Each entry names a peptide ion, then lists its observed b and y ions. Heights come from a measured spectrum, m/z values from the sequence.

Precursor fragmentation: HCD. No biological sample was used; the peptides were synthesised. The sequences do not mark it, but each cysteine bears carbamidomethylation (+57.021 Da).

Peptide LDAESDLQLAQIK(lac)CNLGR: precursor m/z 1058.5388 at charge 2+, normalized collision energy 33
```
> 175.119 = 1.00 [y1]
> 229.118 = 0.26 [b2]
> 232.140 = 0.18 [y2]
> 300.155 = 0.11 [b3]
> 345.224 = 0.11 [y3]
> 429.198 = 0.09 [b4]
> 459.267 = 0.16 [y4]
> 516.230 = 0.06 [b5]
> 631.257 = 0.19 [b6]
> 744.341 = 0.10 [b7]
> 872.400 = 0.24 [b8]
> 985.484 = 0.19 [b9]
```

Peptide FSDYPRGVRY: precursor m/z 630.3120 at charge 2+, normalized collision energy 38
```
> 182.081 = 0.42 [y1]
> 235.108 = 0.14 [b2]
> 350.135 = 0.21 [b3]
> 374.217 = 1.00 [y6^2]
> 455.748 = 0.90 [y7^2]
> 494.272 = 0.11 [y4]
> 513.262 = 0.12 [y8^2]
> 539.775 = 0.26 [b9^2]
```

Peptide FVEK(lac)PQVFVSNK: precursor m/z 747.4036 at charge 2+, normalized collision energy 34
```
> 147.113 = 0.12 [y1]
> 247.144 = 0.29 [b2]
> 261.156 = 0.06 [y2]
> 348.188 = 0.22 [y3]
> 376.187 = 0.10 [b3]
> 401.211 = 0.01 [b6^2]
> 411.229 = 0.02 [y7^2]
> 447.256 = 0.15 [y4]
> 459.756 = 0.08 [y8^2]
> 559.814 = 0.03 [y9^2]
> 576.303 = 0.07 [b4]
> 594.325 = 0.21 [y5]
> 693.393 = 0.12 [y6]
> 801.414 = 0.02 [b6]
> 821.452 = 0.04 [y7]
> 900.483 = 0.05 [b7]
> 918.504 = 1.00 [y8]
> 1118.620 = 0.11 [y9]
> 1247.663 = 0.16 [y10]
> 1346.731 = 0.01 [y11]
```

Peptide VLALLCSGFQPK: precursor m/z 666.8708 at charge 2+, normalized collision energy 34
```
> 147.113 = 0.08 [y1]
> 213.160 = 1.00 [b2]
> 244.166 = 0.48 [y2]
> 284.197 = 0.93 [b3]
> 372.224 = 0.10 [y3]
> 397.281 = 0.18 [b4]
> 412.192 = 0.04 [y7^2]
> 468.734 = 0.02 [y8^2]
> 519.293 = 0.05 [y4]
> 576.314 = 0.18 [y5]
> 663.346 = 0.38 [y6]
> 823.377 = 0.87 [y7]
> 936.461 = 0.82 [y8]
> 1049.545 = 0.36 [y9]
> 1120.582 = 0.63 [y10]
> 1233.666 = 0.05 [y11]
```

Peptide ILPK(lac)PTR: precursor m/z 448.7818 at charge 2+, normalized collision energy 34
```
> 175.119 = 0.38 [y1]
> 227.175 = 0.10 [b2]
> 276.167 = 0.02 [y2]
> 335.698 = 0.47 [y5^2]
> 373.219 = 0.43 [y3]
> 573.336 = 0.14 [y4]
> 670.388 = 1.00 [y5]
```

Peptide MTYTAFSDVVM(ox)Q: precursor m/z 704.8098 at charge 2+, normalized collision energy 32
```
> 147.076 = 0.49 [y1]
> 233.095 = 0.10 [b2]
> 294.112 = 1.00 [y2]
> 393.180 = 0.17 [y3]
> 492.249 = 0.03 [y4]
> 497.206 = 0.06 [b4]
> 568.244 = 0.07 [b5]
> 694.308 = 0.04 [y6]
> 715.312 = 0.03 [b6]
> 841.376 = 0.03 [y7]
> 917.371 = 0.12 [b8]
> 1016.439 = 0.09 [b9]
```